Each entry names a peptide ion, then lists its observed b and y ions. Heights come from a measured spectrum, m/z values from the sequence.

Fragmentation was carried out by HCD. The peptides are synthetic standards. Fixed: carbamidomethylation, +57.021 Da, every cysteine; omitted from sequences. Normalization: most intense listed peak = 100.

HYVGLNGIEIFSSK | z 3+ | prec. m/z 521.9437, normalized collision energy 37
147.113 30 y1+
234.145 41 y2+
234.626 5 y4++
285.655 4 b5++
301.130 56 b2+
321.177 74 y3+
342.677 7 b6++
371.188 18 b7++
400.198 22 b3+
457.219 67 b4+
468.245 80 y4+
570.303 59 b5+
581.329 43 y5+
684.346 4 b6+
710.372 100 y6+
741.368 70 b7+
823.456 8 y7+
854.452 3 b8+
880.477 8 y8+
983.495 4 b9+

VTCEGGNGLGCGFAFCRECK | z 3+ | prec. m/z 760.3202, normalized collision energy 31
147.113 4 y1+
201.123 26 b2+
307.143 17 y2+
361.154 5 b3+
376.663 2 y5++
436.186 3 y3+
450.197 3 y6++
485.715 4 y7++
490.197 4 b4+
547.218 1 b5+
559.250 2 y8++
587.760 5 y9++
592.287 6 y4+
667.776 6 y10++
696.286 35 y11++
718.282 1 b7+
752.318 13 y5+
752.828 9 y12++
775.304 2 b8+
781.339 27 y13++
838.361 15 y14++
866.871 22 y15++
888.388 2 b9+
895.382 100 y16++
899.386 15 y6+
959.903 52 y17++
970.423 17 y7+
1039.919 41 y18++
1090.443 13 y19++
1117.492 4 y8+
1174.513 11 y9+
1334.544 5 y10+
1391.565 18 y11+
1504.649 2 y12+
1561.671 2 y13+

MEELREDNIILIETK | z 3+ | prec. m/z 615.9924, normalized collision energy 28
147.113 15 y1+
248.160 40 y2+
261.090 27 b2+
358.731 3 y6++
377.203 19 y3+
390.133 3 b3+
452.197 2 b7++
490.287 41 y4+
509.219 26 b8++
565.761 15 b9++
603.371 100 y5+
622.303 8 b10++
672.380 10 y11++
716.455 91 y6+
728.922 26 y12++
793.443 94 y13++
829.539 4 y7+
857.965 97 y14++
903.388 11 b7+
1017.431 72 b8+
1130.515 43 b9+
1243.599 8 b10+

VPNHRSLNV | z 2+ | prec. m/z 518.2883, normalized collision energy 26
197.128 2 b2+
232.129 3 y2+
402.727 5 b7++
420.228 10 y7++
459.749 18 b8++
468.754 100 y8++
588.346 4 y5+
725.405 6 y6+
839.448 16 y7+
936.501 7 y8+

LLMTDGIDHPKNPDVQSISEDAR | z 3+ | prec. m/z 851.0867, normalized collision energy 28
175.119 22 y1+
227.175 100 b2+
246.156 71 y2+
358.216 16 b3+
574.291 19 b5+
577.258 31 y5+
608.794 23 y11++
665.815 13 y12++
690.342 23 y6+
774.380 20 b14++
777.374 30 y7+
778.389 62 y14++
823.914 15 b15++
846.919 34 y15++
904.432 16 y16++
905.432 39 y8+
931.459 22 b17++
989.485 51 y18++
996.482 22 b9+
1004.501 27 y9+
1097.522 58 y20++
1163.042 94 y21++
1216.580 28 y11+
1555.771 15 y14+

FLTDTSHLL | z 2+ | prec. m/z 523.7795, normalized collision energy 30
132.102 2 y1+
245.186 4 y2+
261.160 31 b2+
362.207 3 b3+
382.245 10 y3+
393.703 1 y7++
401.690 2 b7++
458.232 2 b8++
469.277 4 y4+
477.234 1 b4+
570.325 12 y5+
685.352 16 y6+
786.399 100 y7+
802.373 2 b7+
899.483 12 y8+
915.457 1 b8+

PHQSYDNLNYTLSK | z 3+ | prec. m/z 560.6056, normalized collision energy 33
147.113 30 y1+
225.608 3 b4++
234.145 50 y2+
235.119 56 b2+
347.229 36 y3+
363.178 21 b3+
364.654 19 b6++
421.675 22 b7++
448.277 46 y4+
450.210 28 b4+
478.217 8 b8++
611.340 59 y5+
613.273 14 b5+
725.383 100 y6+
728.300 34 b6+
838.467 13 y7+
842.343 74 b7+
952.510 7 y8+
955.427 9 b8+
1069.470 4 b9+

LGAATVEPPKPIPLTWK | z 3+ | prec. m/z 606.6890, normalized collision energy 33
147.113 21 y1+
171.113 62 b2+
242.150 37 b3+
313.187 5 b4+
333.192 21 y2+
434.240 13 y3+
588.861 100 y10++
644.377 48 y5+
653.382 7 y11++
702.916 9 y12++
753.440 35 y13++
788.958 19 y14++
824.477 14 y15++
852.988 47 y16++
854.513 25 y7+
1061.599 6 b11+
1079.661 9 y9+
1176.714 42 y10+
1305.757 5 y11+

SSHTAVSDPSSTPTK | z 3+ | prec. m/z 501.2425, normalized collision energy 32
147.113 10 y1+
175.071 2 b2+
242.611 1 b5++
248.160 6 y2+
292.145 4 b6++
312.130 13 b3+
335.661 3 b7++
345.213 50 y3+
359.193 100 y7++
393.175 3 b8++
413.178 18 b4+
416.706 2 y8++
441.701 1 b9++
446.261 8 y4+
460.222 1 y9++
484.215 41 b5+
485.217 6 b10++
533.293 24 y5+
583.283 30 b6+
620.325 56 y6+
670.315 6 b7+
717.378 64 y7+
785.342 27 b8+
832.405 4 y8+
919.437 4 y9+

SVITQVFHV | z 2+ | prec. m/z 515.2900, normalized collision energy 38
118.086 1 y1+
187.108 52 b2+
251.145 1 y4++
255.145 100 y2+
300.192 4 b3+
315.174 1 y5++
365.698 1 y6++
401.239 2 b4+
402.214 46 y3+
501.282 17 y4+
629.341 9 y5+
730.388 30 y6+
843.472 13 y7+

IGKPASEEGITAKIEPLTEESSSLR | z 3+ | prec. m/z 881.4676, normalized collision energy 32
175.119 17 y1+
299.208 10 b3+
396.261 6 b4+
549.299 17 y5+
559.788 14 y10++
678.342 15 y6+
744.899 9 y13++
762.917 13 b15++
807.384 14 y7+
908.432 27 y8+
980.515 8 y18++
982.520 12 b10+
1021.516 9 y9+
1088.553 12 y20++
1118.569 100 y10+
1154.605 11 b12+
1172.598 83 y22++
1247.611 43 y11+
1360.695 35 y12+
1559.828 12 y14+
1660.875 11 y15+

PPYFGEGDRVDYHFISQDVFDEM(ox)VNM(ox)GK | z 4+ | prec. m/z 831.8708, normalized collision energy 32
147.113 9 y1+
195.113 5 b2+
204.134 9 y2+
351.170 13 y3+
358.176 4 b3+
465.213 28 y4+
505.245 4 b4+
511.897 32 b13+++
551.731 4 y9++
560.920 25 b14+++
564.281 16 y5+
598.614 10 b15+++
617.280 26 b11++
627.625 13 b16+++
670.311 10 b17+++
698.812 29 b12++
708.653 100 b18+++
711.316 12 y6+
741.676 6 b19+++
767.341 70 b13++
829.041 5 b21+++
840.359 15 y7+
840.876 37 b14++
897.418 21 b15++
940.934 4 b16++
955.386 18 y8+
1004.963 5 b17++
1062.477 28 b18++
1102.454 26 y9+
1112.011 11 b19++
1233.553 5 b11+
1316.550 8 y11+

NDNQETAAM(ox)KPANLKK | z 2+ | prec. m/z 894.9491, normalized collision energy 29
147.113 20 y1+
230.077 37 b2+
275.208 19 y2+
472.179 38 b4+
601.221 22 b5+
670.425 100 y6+
702.269 17 b6+
773.306 21 b7+
780.414 53 y14++
798.520 33 y7+
821.896 42 b15++
945.555 18 y8+
1016.592 45 y9+
1087.629 47 y10+
1188.677 46 y11+